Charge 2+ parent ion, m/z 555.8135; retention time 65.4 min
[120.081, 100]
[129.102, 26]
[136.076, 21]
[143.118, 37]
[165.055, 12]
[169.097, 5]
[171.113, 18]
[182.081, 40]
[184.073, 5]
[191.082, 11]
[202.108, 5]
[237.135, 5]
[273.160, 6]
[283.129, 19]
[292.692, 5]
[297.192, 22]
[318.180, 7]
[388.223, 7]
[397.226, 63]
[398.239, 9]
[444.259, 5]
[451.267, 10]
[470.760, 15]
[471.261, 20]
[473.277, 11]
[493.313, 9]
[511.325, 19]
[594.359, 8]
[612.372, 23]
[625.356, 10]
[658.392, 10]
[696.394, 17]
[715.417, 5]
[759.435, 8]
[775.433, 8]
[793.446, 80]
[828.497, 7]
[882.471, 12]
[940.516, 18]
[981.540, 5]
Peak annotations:
m/z 182.081: y1
m/z 283.129: y2
m/z 625.356: y5
m/z 696.394: y6
m/z 793.446: y7
m/z 397.226: y7^2
m/z 940.516: y8
m/z 470.760: y8^2
m/z 171.113: b2
m/z 318.180: b3
m/z 715.417: b7
m/z 828.497: b8
m/z 775.433: y7-H2O
m/z 388.223: y7-H2O^2
m/z 143.118: a2
m/z 169.097: PA internal
m/z 297.192: PAK internal
m/z 398.239: PAKT internal
m/z 444.259: FPAK internal
m/z 511.325: PAKTI internal
m/z 612.372: PAKTIT internal
m/z 120.081: immonium F
m/z 136.076: immonium Y
Peptide matches: {"GIFPAKTITY": "99%"}
Modifications: none
Molecular formula: C54H83N11O14
Theoretical neutral mass: 1109.6121 Da
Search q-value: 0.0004
Protein: Eukaryotic translation initiation factor 2A (EIF2A, Q9BY44)
Residues: 419-428
Precursor neutral mass: 1109.612 Da
Stretches of unproven order: G1-I2, K6-T7

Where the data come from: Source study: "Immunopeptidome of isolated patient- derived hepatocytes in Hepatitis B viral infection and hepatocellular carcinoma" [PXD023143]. organism=Homo sapiens. Sample conditions: extract: HLA-I bound peptides (immunoprecipitation). Digestion: none; peptides measured without protease treatment. Spectra were acquired by HCD fragmentation; the instrument was Orbitrap Fusion Lumos.